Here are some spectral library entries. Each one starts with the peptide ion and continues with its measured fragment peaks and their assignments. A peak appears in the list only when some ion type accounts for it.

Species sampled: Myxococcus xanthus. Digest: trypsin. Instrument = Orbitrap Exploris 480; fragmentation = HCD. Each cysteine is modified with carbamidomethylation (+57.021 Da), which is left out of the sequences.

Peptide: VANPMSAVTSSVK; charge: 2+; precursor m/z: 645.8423
285.155=0.227 b3
316.134=0.058 int PMS
382.216=0.050 b4
389.184=0.164 int MSAV
420.250=0.043 y4
503.284=0.053 y5-H2O
503.766=0.511 y10^2
521.289=0.179 y5
551.784=0.065 y11-H2O^2
552.281=0.065 y11-NH3^2
560.795=0.103 y11^2
620.369=0.141 y6
691.407=0.161 y7
778.431=0.458 y8
909.475=0.238 y9
1006.523=1.000 y10
Certainty: confident

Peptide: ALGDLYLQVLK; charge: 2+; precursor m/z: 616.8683
260.198=0.091 y2
357.176=0.185 b4
359.267=0.107 y3
405.215=0.040 int YLQ
487.326=0.138 y4
504.280=0.047 int YLQV
600.409=0.209 y5
763.474=0.400 y6
876.556=0.222 y7
991.577=0.112 y8
1048.602=1.000 y9
Certainty: confident

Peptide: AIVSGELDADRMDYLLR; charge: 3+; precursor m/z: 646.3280
284.197=0.054 b3
288.204=0.028 y2
483.767=0.080 y7^2
564.351=0.097 y4
576.797=0.120 y9^2
634.313=0.077 y10^2
640.322=0.034 p-H2O^3
690.849=0.096 y11^2
755.374=0.067 y12^2
783.881=0.306 y13^2
827.397=0.902 y14^2
867.941=0.036 y15-H2O^2
868.434=0.073 y15-NH3^2
876.932=1.000 y15^2
966.516=0.034 y7
Certainty: confident